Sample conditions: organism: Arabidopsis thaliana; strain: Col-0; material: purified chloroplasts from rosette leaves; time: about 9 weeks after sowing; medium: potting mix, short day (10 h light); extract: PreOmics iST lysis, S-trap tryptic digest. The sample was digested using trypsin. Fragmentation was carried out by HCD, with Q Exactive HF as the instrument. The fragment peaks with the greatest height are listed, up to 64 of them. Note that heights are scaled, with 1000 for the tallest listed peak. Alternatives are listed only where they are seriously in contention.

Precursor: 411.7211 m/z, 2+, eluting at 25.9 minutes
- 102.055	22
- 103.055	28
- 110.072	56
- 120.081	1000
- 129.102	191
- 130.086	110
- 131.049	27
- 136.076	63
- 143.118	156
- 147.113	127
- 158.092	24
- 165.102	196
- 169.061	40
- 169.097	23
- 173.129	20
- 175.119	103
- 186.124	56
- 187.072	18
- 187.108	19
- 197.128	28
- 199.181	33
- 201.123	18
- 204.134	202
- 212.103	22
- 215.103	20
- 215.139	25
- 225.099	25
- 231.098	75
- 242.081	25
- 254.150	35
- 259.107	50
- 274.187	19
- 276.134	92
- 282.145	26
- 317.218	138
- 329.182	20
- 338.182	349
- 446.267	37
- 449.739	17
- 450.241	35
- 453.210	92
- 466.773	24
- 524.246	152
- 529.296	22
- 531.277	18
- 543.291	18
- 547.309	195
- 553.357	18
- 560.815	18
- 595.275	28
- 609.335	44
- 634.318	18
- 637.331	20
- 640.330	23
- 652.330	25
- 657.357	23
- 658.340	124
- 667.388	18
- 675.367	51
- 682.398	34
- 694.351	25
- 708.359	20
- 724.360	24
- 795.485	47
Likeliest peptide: no peptide assigned
Observed mass: 821.428 Da